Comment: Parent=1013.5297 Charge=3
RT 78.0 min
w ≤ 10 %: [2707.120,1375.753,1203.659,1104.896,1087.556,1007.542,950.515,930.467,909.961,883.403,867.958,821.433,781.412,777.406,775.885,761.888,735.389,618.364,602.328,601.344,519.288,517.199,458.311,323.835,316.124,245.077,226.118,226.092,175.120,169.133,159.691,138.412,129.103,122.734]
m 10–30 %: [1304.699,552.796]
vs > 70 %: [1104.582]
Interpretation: QYKVVYGPVSGGADELATVPGNTNYAVLR (0.90)
Calculated monoisotopic mass: 3037.5509 Da | Mass error: +5.4 ppm | Explained intensity: 79% | From protein: Collagen alpha-1(XII) chain isoform X1 (COL12A1, A0ABM5GDJ7) | Position in protein: 1877-1905 | Taxon: Pogona vitticeps
Identified fragments:
ion	m/z
y1	175.120
int DE	245.077
y4	458.311
b4	519.288
y10++	552.796
b5-NH3	601.344
y11++	602.328
b5	618.364
b15++	775.885
b6	781.412
b7-NH3	821.433
b17++	867.958
b18-NH3++	909.961
y8	950.515
y9	1007.542
y10-NH3	1087.556
y10	1104.582
y11	1203.659
y12	1304.699
y13	1375.753

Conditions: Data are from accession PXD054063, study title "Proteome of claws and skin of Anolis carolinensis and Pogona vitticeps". Species in the dataset: Anolis carolinensis and Pogona vitticeps. Sample details: material: back skin. The enzyme used for digestion was trypsin. Fragmentation by HCD; spectra measured on Orbitrap Exploris 480.